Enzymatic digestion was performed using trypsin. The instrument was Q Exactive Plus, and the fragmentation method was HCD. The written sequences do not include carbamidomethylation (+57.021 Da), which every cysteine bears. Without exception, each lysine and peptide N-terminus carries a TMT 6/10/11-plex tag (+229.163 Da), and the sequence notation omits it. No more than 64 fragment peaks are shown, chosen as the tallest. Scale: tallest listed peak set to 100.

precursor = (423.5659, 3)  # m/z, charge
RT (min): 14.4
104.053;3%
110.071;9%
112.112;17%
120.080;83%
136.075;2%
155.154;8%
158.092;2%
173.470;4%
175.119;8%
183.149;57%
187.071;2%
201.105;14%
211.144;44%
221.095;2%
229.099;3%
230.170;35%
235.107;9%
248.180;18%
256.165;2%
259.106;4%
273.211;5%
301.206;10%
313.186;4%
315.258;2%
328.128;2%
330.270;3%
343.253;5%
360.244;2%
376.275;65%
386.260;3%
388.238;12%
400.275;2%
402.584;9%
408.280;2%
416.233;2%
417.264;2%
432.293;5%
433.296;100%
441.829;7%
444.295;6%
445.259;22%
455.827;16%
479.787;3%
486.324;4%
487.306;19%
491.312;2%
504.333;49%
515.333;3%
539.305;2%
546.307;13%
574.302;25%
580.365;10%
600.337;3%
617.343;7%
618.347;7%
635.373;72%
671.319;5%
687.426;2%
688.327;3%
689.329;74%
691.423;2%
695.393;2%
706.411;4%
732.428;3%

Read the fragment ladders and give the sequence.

Given a precursor m/z of 423.5659 and a charge of 3+, the neutral mass equals 1267.676 Da.

y series, read from the C-terminus, starting from water plus a proton (19.018):
y1 376.275: +357.257 = K(+229.16)
y2 433.296: +57.021 = G
y3 580.365: +147.069 = F
y4 695.393: +115.028 = D
The last y ion falls 573.29 short of MH+, which corresponds to a gap of unknown composition

Here is the b series, read from the N-terminus and starting from a proton (1.007):
b1 301.206: +300.199 = A with the terminal +229.16
b2 388.238: +87.032 = S
b3 445.259: +57.021 = G
b4 574.302: +129.043 = E
b5 689.329: +115.027 = D
Remaining mass between the last b ion and MH+ - H2O: 561.34 = a gap of unknown composition

matched_peptide = ASGEDFGK; calculated_mass = 1267.681 Da.

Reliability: very high
Assigned peaks:
immonium F 120.08
internal GE 187.07
whole tag 230.17
a1 273.21
b1 301.21
a2 360.24
y1 376.28
b2 388.24
a3 417.26
y2 433.30
b3 445.26
a4 546.31
b4 574.30
y3 580.37
b5-H2O 671.32
b5 689.33
y4 695.39